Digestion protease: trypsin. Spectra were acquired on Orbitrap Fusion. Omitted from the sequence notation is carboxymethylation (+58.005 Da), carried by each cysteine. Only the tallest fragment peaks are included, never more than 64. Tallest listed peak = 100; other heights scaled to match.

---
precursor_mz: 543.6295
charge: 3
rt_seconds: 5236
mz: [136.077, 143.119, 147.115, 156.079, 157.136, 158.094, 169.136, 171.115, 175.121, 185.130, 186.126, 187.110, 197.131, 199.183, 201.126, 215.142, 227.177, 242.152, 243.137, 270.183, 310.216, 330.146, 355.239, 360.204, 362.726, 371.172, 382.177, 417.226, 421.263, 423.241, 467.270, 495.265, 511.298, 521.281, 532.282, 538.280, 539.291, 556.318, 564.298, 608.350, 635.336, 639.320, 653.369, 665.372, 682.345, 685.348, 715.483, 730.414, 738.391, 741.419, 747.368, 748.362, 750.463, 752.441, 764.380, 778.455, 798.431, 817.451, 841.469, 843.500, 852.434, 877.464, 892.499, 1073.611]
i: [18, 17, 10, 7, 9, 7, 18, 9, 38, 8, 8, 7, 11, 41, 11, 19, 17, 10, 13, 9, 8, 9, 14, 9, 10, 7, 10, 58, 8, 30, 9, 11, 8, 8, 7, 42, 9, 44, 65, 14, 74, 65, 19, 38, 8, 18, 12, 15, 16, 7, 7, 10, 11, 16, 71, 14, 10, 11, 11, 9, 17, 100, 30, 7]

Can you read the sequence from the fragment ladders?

The precursor's neutral mass is 1627.867 Da, given m/z 543.6295 and charge 3+.

y ions in order from the C-terminus, measured from water plus a proton (19.018):
y1 175.121: +156.103 = R
y3 360.204: +185.083 = a gap that may be A + N, or G + Q (this step gives no order)
y4 417.226: +57.022 = G
y5 564.298: +147.072 = F
y6 635.336: +71.038 = A
y7 764.380: +129.044 = E
y8 877.464: +113.084 = L/I
The whole peptide (MH+) lies 751.41 above the last y ion, matching an open gap

Reading from the N-terminal end, the b series starts at a proton (1.007):
b2 227.177: +226.170 = a mass that would fit L/I + L/I
b3 355.239: +128.062 = Q
b5 556.318: +201.079 = a gap that may be N + S (this step gives no order)
b6 653.369: +97.051 = P
b7 752.441: +99.072 = V

Result: {226.170}Q{201.079}PVLEAFG{185.083}R, incomplete where a mass is shown. L stands for leucine or isoleucine, which have the same mass.

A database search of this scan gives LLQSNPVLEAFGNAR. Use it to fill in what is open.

- LL: calculated 226.168, observed 226.170
- SN: calculated 201.075, observed 201.079
- NA: calculated 185.080, observed 185.083
The peptide's calculated mass is 1627.868 Da.

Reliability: 99%
Identified fragments: 158.094 [y1-NH3], 169.136 [PV-CO internal], 175.121 [y1], 197.131 [PV internal], 199.183 [a2], 215.142 [LE-CO internal], 227.177 [b2], 242.152 [LQ internal], 243.137 [LE internal], 310.216 [PVL internal], 330.146 [QSN internal], 355.239 [b3], 360.204 [y3], 417.226 [y4], 539.291 [b5-NH3], 556.318 [b5], 564.298 [y5], 635.336 [y6], 653.369 [b6], 752.441 [b7], 764.380 [y7], 877.464 [y8]